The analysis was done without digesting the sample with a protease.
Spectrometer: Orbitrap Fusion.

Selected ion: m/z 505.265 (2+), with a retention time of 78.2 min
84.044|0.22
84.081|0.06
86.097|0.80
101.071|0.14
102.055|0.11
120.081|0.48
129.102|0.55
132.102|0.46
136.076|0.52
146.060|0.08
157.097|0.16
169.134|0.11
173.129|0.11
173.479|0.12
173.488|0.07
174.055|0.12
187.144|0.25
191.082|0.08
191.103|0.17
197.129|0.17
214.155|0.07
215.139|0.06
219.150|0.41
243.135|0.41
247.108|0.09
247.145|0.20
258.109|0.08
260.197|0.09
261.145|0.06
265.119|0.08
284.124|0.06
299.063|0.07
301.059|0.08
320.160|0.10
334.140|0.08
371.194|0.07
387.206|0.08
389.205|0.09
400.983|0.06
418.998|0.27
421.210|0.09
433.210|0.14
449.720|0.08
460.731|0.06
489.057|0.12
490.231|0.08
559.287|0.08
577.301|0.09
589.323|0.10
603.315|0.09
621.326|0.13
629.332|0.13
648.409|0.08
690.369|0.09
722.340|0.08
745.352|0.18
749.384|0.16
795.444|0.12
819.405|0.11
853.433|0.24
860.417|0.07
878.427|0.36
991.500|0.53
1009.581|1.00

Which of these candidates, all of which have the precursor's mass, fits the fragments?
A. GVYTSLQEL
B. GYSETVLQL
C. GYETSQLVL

Select A (GVYTSLQEL).

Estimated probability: 99%
Peaks accounted for: {"imm. E-H2O": 84.044, "imm. L/I": 86.097, "imm. Q": 101.071, "imm. E": 102.055, "a2": 129.102, "y1": 132.102, "imm. Y": 136.076, "b2": 157.097, "y2-H2O": 243.135, "internal-YT-H2O": 247.108, "internal-QE": 258.109, "y2": 261.145, "internal-YT": 265.119, "b3": 320.160, "y3-H2O": 371.194, "y3": 389.205, "b4": 421.210, "b5-H2O": 490.231, "y5": 589.323, "b6-H2O": 603.315, "b6": 621.326, "y6": 690.369, "b7": 749.384, "y7": 853.433, "b8-H2O": 860.417, "b8": 878.427}